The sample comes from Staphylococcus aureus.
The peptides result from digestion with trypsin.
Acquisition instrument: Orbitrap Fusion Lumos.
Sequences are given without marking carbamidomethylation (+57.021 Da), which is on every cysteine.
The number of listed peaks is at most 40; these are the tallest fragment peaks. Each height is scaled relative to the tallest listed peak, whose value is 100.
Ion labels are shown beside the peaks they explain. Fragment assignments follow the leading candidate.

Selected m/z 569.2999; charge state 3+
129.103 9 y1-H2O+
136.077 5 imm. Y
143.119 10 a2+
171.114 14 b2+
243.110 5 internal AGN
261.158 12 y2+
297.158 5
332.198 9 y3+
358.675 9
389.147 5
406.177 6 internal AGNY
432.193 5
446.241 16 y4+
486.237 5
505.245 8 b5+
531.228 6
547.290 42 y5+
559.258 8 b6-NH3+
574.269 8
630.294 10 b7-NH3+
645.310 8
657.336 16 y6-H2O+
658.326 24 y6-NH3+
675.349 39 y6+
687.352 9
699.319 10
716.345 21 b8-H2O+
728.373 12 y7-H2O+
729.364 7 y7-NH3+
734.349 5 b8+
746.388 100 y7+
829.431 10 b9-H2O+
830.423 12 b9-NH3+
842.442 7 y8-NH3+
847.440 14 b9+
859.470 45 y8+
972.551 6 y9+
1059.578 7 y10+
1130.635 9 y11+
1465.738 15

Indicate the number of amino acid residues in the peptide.
Peptide length = 17 residues.

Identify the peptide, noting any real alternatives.
- VAGNYAASLLAQTNANK (near certain)